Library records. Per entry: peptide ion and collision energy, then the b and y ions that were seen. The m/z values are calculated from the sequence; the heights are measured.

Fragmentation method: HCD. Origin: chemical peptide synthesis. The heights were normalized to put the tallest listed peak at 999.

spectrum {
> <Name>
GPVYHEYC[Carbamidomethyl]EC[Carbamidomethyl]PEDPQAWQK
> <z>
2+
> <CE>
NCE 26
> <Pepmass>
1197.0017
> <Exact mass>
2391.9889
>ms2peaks
254.150; 52 [b3]
275.171; 86 [y2]
461.251; 166 [y3]
532.288; 103 [y4]
554.272; 146 [b5]
683.315; 193 [b6]
757.399; 999 [y6]
846.378; 119 [b7]
872.426; 64 [y7]
966.880; 84 [b16 2+]
988.899; 146 [y15 2+]
1006.409; 51 [b8]
1059.920; 19 [b17 2+]
1070.430; 161 [y16 2+]
1098.521; 205 [y9]
1123.949; 62 [b18 2+]
1135.451; 110 [b9]
1258.552; 88 [y10]
1295.482; 185 [b10]
1387.595; 48 [y11]
1521.577; 48 [b12]
1547.625; 73 [y12]
1636.604; 439 [b13]
1710.689; 76 [y13]
1839.731; 45 [y14]
1861.716; 28 [b15]
1932.753; 58 [b16]
1976.790; 30 [y15]
}

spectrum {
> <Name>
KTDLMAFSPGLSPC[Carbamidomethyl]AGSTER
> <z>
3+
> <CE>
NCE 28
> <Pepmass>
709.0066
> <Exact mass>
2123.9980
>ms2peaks
173.092; 8 [b3 2+]
175.119; 35 [y1]
230.150; 8 [b2]
304.162; 8 [y2]
345.177; 12 [b3]
390.669; 42 [y7 2+]
405.209; 18 [y3]
439.195; 999 [y8 2+]
447.723; 17 [b8 2+]
458.261; 29 [b4]
482.711; 206 [y9 2+]
492.241; 40 [y4]
524.760; 37 [b10 2+]
549.263; 175 [y5]
581.302; 14 [b11 2+]
589.301; 84 [b5]
616.290; 233 [y12 2+]
620.300; 199 [y6]
624.818; 58 [b12 2+]
659.806; 57 [y13 2+]
660.339; 133 [b6]
673.345; 16 [b13 2+]
780.331; 159 [y7]
807.407; 133 [b7]
877.383; 892 [y8]
894.439; 250 [b8]
964.415; 219 [y9]
1048.513; 180 [b10]
1077.499; 15 [y10]
1134.521; 35 [y11]
1161.597; 96 [b11]
1231.574; 48 [y12]
1248.629; 145 [b12]
}

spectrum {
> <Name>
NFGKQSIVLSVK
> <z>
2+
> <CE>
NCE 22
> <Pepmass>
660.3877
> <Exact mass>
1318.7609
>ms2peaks
147.113; 534 [y1]
246.181; 190 [y2]
262.119; 519 [b2]
319.140; 163 [b3]
333.213; 411 [y3]
437.743; 42 [b8 2+]
446.297; 271 [y4]
447.235; 179 [b4]
494.285; 66 [b9 2+]
501.321; 151 [y9 2+]
529.832; 999 [y10 2+]
537.801; 93 [b10 2+]
545.366; 227 [y5]
575.294; 207 [b5]
587.335; 29 [b11 2+]
603.366; 679 [y11 2+]
658.450; 126 [y6]
662.326; 48 [b6]
745.482; 412 [y7]
775.410; 123 [b7]
873.540; 874 [y8]
987.562; 233 [b9]
1001.635; 144 [y9]
1058.657; 664 [y10]
1074.594; 117 [b10]
1173.663; 301 [b11]
}

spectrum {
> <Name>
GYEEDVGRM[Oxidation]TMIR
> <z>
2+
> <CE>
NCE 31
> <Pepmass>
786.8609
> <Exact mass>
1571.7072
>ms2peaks
175.119; 622 [y1]
221.092; 211 [b2]
288.203; 101 [y2]
350.135; 107 [b3]
490.262; 999 [y8 2+]
547.776; 185 [y9 2+]
612.297; 262 [y10 2+]
667.327; 112 [y5]
906.395; 75 [b8]
1285.519; 94 [b11]
}

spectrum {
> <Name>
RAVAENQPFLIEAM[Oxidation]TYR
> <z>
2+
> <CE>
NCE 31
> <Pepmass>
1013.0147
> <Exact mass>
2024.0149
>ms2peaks
175.119; 10 [y1]
327.214; 1 [b3]
338.182; 5 [y2]
439.230; 1 [y3]
527.294; 9 [b5]
620.346; 2 [b11 2+]
641.337; 4 [b6]
657.302; 7 [y5]
684.867; 4 [b12 2+]
769.395; 7 [b7]
1013.516; 999 [b9]
1126.600; 5 [b10]
1239.684; 4 [b11]
1256.634; 2 [y10]
1368.727; 10 [b12]
1439.764; 2 [b13]
1498.736; 3 [y12]
}

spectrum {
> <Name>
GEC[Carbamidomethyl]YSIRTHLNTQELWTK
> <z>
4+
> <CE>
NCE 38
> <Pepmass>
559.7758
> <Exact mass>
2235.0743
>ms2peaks
147.113; 999 [y1]
187.071; 865 [b2]
248.160; 953 [y2]
347.102; 138 [b3]
406.529; 66 [b10 3+]
434.240; 820 [y3]
510.261; 159 [y8 2+]
547.324; 443 [y4]
552.748; 111 [b9 2+]
666.312; 184 [b11 2+]
676.366; 465 [y5]
684.011; 84 [y16 3+]
716.836; 79 [b12 2+]
763.907; 71 [y12 2+]
804.425; 97 [y6]
820.449; 126 [y13 2+]
845.386; 139 [b14 2+]
863.965; 192 [y14 2+]
905.473; 200 [y7]
945.497; 77 [y15 2+]
1019.516; 427 [y8]
}

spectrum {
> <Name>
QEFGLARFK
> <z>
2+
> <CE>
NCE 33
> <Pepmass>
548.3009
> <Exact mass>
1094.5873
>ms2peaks
147.113; 127 [y1]
258.108; 238 [b2]
261.163; 10 [y4 2+]
294.181; 75 [y2]
317.705; 48 [y5 2+]
346.216; 148 [y6 2+]
401.714; 32 [b7 2+]
405.177; 55 [b3]
419.750; 267 [y7 2+]
450.282; 143 [y3]
462.198; 11 [b4]
475.248; 335 [b8 2+]
484.272; 23 [y8 2+]
521.319; 605 [y4]
634.404; 239 [y5]
691.425; 898 [y6]
802.421; 16 [b7]
838.493; 999 [y7]
949.489; 26 [b8]
967.536; 129 [y8]
}

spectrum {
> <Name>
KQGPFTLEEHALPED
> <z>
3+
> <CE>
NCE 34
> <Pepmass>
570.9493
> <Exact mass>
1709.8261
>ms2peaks
134.045; 559 [y1]
257.161; 45 [b2]
263.087; 49 [y2]
314.182; 20 [b3]
360.140; 480 [y3]
544.261; 11 [y5]
558.303; 55 [b5]
584.293; 829 [b10 2+]
619.812; 999 [b11 2+]
659.351; 80 [b6]
676.354; 322 [b12 2+]
681.320; 26 [y6]
724.880; 18 [b13 2+]
772.435; 36 [b7]
789.402; 32 [b14 2+]
901.478; 50 [b8]
1030.520; 219 [b9]
1167.579; 19 [b10]
1238.616; 26 [b11]
}

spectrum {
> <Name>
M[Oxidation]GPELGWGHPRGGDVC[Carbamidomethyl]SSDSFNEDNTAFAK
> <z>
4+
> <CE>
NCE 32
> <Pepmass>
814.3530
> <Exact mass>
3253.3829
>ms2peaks
147.113; 318 [y1]
205.064; 293 [b2]
218.150; 511 [y2]
302.117; 35 [b3]
365.218; 610 [y3]
431.159; 214 [b4]
436.255; 351 [y4]
450.212; 29 [b13 3+]
488.554; 66 [b14 3+]
491.216; 46 [b9 2+]
505.233; 62 [y9 2+]
521.577; 40 [b15 3+]
537.303; 241 [y5]
544.244; 301 [b5]
574.921; 60 [b16 3+]
578.767; 49 [y10 2+]
601.265; 52 [b6]
603.931; 36 [b17 3+]
651.346; 440 [y6]
671.284; 177 [b19 3+]
732.328; 293 [b14 2+]
766.373; 798 [y7]
781.862; 212 [b15 2+]
787.344; 90 [b7]
844.366; 58 [b8]
861.877; 204 [b16 2+]
895.416; 658 [y8]
904.389; 183 [y25 3+]
905.393; 252 [b17 2+]
948.909; 113 [b18 2+]
981.425; 207 [b9]
1006.423; 374 [b19 2+]
1009.458; 999 [y9]
1049.939; 272 [b20 2+]
1123.473; 60 [b21 2+]
1156.527; 186 [y10]
1243.559; 100 [y11]
1358.586; 70 [y12]
}

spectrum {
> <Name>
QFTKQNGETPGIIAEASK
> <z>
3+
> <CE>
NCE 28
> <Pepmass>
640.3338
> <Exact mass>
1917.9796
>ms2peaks
147.113; 23 [y1]
234.145; 51 [y2]
276.134; 30 [b2]
305.182; 48 [y3]
377.182; 7 [b3]
434.225; 50 [y4]
443.256; 999 [y9 2+]
467.225; 28 [b8 2+]
493.779; 167 [y10 2+]
505.262; 161 [y5]
517.749; 52 [b9 2+]
594.786; 11 [b11 2+]
618.346; 260 [y6]
731.430; 86 [y7]
771.910; 10 [y15 2+]
788.451; 250 [y8]
822.434; 111 [y16 2+]
885.504; 802 [y9]
895.968; 24 [y17 2+]
933.442; 47 [b8]
986.552; 120 [y10]
1034.490; 90 [b9]
}

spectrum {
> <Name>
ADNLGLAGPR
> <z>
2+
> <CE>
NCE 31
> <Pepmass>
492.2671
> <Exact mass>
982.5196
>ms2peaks
175.119; 20 [y1]
187.071; 89 [b2]
257.161; 2 [y5 2+]
272.172; 26 [y2]
301.114; 274 [b3]
329.193; 178 [y3]
342.214; 2 [y7 2+]
400.230; 325 [y4]
414.198; 33 [b4]
471.220; 14 [b5]
513.314; 160 [y5]
570.336; 999 [y6]
584.304; 10 [b6]
655.341; 2 [b7]
683.420; 153 [y7]
797.463; 101 [y8]
912.490; 18 [y9]
}